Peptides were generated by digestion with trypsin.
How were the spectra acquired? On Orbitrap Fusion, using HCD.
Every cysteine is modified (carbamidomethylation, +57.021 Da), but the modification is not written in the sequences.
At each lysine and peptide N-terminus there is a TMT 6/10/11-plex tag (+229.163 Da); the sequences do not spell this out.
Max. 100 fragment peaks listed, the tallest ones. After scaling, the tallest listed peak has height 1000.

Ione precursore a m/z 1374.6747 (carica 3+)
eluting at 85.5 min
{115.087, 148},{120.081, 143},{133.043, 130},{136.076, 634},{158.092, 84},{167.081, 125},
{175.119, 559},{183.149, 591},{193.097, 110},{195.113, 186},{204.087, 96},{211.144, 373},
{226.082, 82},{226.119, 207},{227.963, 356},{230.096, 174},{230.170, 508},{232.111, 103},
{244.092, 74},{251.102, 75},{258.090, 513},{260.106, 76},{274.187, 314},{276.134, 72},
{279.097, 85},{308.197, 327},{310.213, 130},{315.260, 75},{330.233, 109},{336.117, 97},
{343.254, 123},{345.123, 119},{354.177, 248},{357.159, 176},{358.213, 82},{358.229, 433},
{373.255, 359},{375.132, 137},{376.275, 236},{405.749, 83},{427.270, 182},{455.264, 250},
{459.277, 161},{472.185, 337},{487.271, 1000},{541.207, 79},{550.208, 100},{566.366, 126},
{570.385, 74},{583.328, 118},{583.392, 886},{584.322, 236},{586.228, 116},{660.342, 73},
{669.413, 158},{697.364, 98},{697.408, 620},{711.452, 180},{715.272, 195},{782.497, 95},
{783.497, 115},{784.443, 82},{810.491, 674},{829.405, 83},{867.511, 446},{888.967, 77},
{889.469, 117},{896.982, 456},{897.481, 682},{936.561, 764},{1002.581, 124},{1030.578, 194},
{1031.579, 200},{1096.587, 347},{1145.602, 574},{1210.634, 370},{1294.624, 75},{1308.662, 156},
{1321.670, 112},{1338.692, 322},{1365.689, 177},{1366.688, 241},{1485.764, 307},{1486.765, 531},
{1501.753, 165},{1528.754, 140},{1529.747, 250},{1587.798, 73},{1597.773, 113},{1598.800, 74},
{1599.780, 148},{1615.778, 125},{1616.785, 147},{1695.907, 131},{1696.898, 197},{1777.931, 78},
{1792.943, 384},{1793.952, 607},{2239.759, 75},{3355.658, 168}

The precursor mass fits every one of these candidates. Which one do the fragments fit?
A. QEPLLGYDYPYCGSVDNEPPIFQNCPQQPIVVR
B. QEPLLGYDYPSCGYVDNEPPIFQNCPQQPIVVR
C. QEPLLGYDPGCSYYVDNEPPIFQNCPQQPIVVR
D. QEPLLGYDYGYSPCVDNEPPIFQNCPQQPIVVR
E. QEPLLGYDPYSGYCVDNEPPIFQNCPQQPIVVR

Candidate D. The b and y ions that match come to 22 for A, 22 for B, 21 for C, 25 for D and 21 for E.

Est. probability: 0.99
Matched peaks: 120.081 F immonium, 133.043 C(cam) immonium, 136.076 Y immonium, 158.092 y1-17, 175.119 y1, 183.149 PL-28 internal, 195.113 PP internal, 211.144 PL internal, 226.082 NE-18 internal, 226.119 PQ internal, 230.096 PC-28 internal, 230.170 intact tag, 232.111 CV-28 internal, 244.092 NE internal, 251.102 YS internal, 258.090 PC internal, 260.106 CV internal, 274.187 y2, 276.134 FQ internal, 279.097 YD internal, 308.197 PPI internal, 310.213 PIV internal, 330.233 a1, 336.117 GYD internal, 345.123 SPC internal, 354.177 PQQ internal, 357.159 PCV internal, 358.213 PIF internal, 358.229 b1, 373.255 y3, 375.132 CVD internal, 455.264 PPIF internal, 459.277 a2, 472.185 PCVD internal, 487.271 b2, 550.208 FQNC internal, 566.366 y5-17, 583.328 PPIFQ internal, 583.392 y5, 584.322 b3, 586.228 PCVDN internal, 669.413 a4, 697.364 PPIFQN internal, 697.408 b4, 711.452 y6, 715.272 PCVDNE internal, 782.497 a5, 810.491 b5, 867.511 b6, 896.982 y15^2, 897.481 y15^2+i, 936.561 y8, 1002.581 a7, 1030.578 b7, 1031.579 b7+i, 1096.587 y9, 1145.602 b8, 1210.634 y10, 1308.662 b9, 1321.670 y11-17, 1338.692 y11, 1365.689 b10, 1366.688 b10+i, 1485.764 y12, 1486.765 y12+i, 1528.754 b11, 1529.747 b11+i, 1597.773 b12-18, 1615.778 b12, 1616.785 b12+i, 1695.907 y14, 1696.898 y14+i, 1792.943 y15, 1793.952 y15+i